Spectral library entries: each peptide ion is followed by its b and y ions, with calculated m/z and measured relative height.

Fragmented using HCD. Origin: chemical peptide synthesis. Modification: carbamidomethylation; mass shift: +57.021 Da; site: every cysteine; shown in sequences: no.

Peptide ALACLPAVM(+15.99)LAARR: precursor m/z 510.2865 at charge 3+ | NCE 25
* 185.128=19 b2
* 256.166=3 b3
* 416.196=2 b4
* 500.790=32 y9(2+)
* 557.332=16 y10(2+)
* 637.347=36 y11(2+)
* 672.866=100 y12(2+)
* 729.408=2 y13(2+)

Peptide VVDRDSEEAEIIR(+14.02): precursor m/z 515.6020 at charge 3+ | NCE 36
* 189.135=73 y1
* 199.144=17 b2
* 302.219=45 y2
* 314.171=9 b3
* 415.303=72 y3
* 544.345=73 y4
* 585.299=8 b5
* 615.382=76 y5
* 616.318=42 y10(2+)
* 672.331=17 b6
* 673.831=100 y11(2+)
* 723.365=93 y12(2+)
* 744.425=31 y6
* 801.374=59 b7
* 873.468=3 y7
* 930.416=52 b8
* 960.500=6 y8
* 1001.453=12 b9
* 1075.527=9 y9
* 1130.496=11 b10

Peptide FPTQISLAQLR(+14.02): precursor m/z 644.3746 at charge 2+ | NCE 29
* 189.135=7 y1
* 245.128=17 b2
* 302.219=4 y2
* 346.176=9 b3
* 430.277=8 y3
* 471.790=1 y8(2+)
* 474.235=15 b4
* 501.314=22 y4
* 522.314=6 y9(2+)
* 570.840=59 y10(2+)
* 587.319=13 b5
* 614.398=17 y5
* 674.351=1 b6
* 701.430=100 y6
* 787.435=1 b7
* 814.515=64 y7
* 858.472=1 b8
* 942.573=33 y8
* 986.531=1 b9
* 1043.621=64 y9
* 1140.674=3 y10

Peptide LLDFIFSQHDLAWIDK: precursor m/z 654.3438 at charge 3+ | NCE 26
* 147.113=3 y1
* 227.175=17 b2
* 262.140=7 y2
* 342.202=9 b3
* 375.224=5 y3
* 489.271=4 b4
* 561.303=4 y4
* 606.804=6 y10(2+)
* 632.340=2 y5
* 680.338=23 y11(2+)
* 736.880=17 y12(2+)
* 745.424=2 y6
* 810.414=19 y13(2+)
* 860.451=4 y7
* 867.928=100 y14(2+)
* 924.470=19 y15(2+)
* 997.510=5 y8
* 1212.601=5 y10
* 1359.669=4 y11